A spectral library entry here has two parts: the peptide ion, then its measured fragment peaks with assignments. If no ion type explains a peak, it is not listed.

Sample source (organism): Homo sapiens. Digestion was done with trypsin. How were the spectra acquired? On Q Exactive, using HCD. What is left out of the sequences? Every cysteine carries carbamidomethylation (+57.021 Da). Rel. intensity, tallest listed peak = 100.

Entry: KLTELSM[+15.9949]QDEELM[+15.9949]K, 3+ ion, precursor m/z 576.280
101.071 16 Imm-Q
102.055 8 Imm-E
129.102 100 y1-H2O
130.086 16 y1-NH3
147.113 26 y1
230.150 12 y2-CH4SO
242.186 13 b2
276.138 5 y2-H2O
294.148 34 y2
326.171 12 internal LTE-H2O
327.694 9 b6-H2O^2+
343.233 19 b3
344.181 18 internal LTE
374.121 7 internal DEE
401.212 7 b7-H2O^2+
407.232 21 y3
445.699 7 y7-H2O^2+
454.265 14 b4-H2O
457.264 5 internal LTEL
472.276 33 b4
478.160 6 internal SM[+15.9949]QD
518.264 5 y4-H2O
536.274 18 y4
557.365 14 a5
567.349 13 b5-H2O
585.360 37 b5
601.319 18 y5-CH4SO
644.399 5 a6
647.304 12 y5-H2O
654.381 43 b6-H2O
665.316 31 y5
672.391 28 b6
716.345 29 y6-CH4SO
755.430 10 b7-CH4SO
780.342 44 y6
791.427 9 a7
801.415 5 b7-H2O
819.428 11 b7
844.403 17 y7-CH4SO
891.371 29 y7-NH3
908.402 22 y7
Est. probability: 99%

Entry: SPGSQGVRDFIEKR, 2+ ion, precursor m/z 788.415
112.087 1 Imm-R-NH3
157.096 3 a2
158.092 2 y1-NH3
175.119 76 y1
185.092 3 b2
286.187 2 y2-NH3
303.213 90 y2
311.134 1 b4-H2O
457.202 2 b5
659.346 1 y11-NH3^2+
667.859 4 y11^2+
675.380 1 y5-NH3
687.856 2 y12-NH3^2+
688.357 2 y12-NH3^2+ isotope
692.407 34 y5
696.372 15 y12^2+
701.359 3 b13^2+
736.382 5 y13-NH3^2+
744.897 4 y13^2+
769.393 4 b8
779.408 59 precursor-H2O^2+
779.902 100 precursor-NH3^2+
807.432 7 y6
867.392 2 b9-NH3
884.419 35 b9
946.508 3 y7-NH3
1031.482 2 b10
1102.595 10 y9-NH3
1116.578 3 a11
1144.573 8 b11
1245.620 10 a12
1255.602 4 b12-H2O
1273.613 84 b12
1374.711 4 y12-NH3
1383.695 2 b13-H2O
1384.679 2 b13-NH3
1401.709 60 b13
Est. probability: 99%

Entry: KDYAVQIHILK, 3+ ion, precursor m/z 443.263
101.071 25 Imm-Q
110.071 71 Imm-H
129.102 100 y1-H2O
130.086 38 y1-NH3
136.075 37 Imm-Y
147.113 50 y1
226.118 12 b2-H2O
227.102 12 b2-NH3
244.128 20 b2
255.673 15 y4^2+
260.196 24 y2
299.171 7 internal AVQ
350.134 28 internal DYA
364.234 32 internal IHI
367.732 5 y6-NH3^2+
373.280 19 y3
379.209 12 internal QIH
390.166 9 b3-NH3
407.192 11 b3
437.587 13 precursor-NH3^3+
449.202 8 internal DYAV
461.201 17 b4-NH3
469.739 13 b8-NH3^2+
477.318 6 internal IHIL
478.228 27 b4
492.295 9 internal QIHI
510.339 45 y4
560.269 10 b5-NH3
577.297 29 b5
600.337 8 y10^2+
623.423 33 y5
687.345 5 b6-H2O
688.331 11 b6-NH3
705.354 10 b6
734.455 25 y6-NH3
751.481 31 y6
801.414 8 b7-NH3
818.437 21 b7
850.547 23 y7
921.586 25 y8
955.497 9 b8
Est. probability: 99%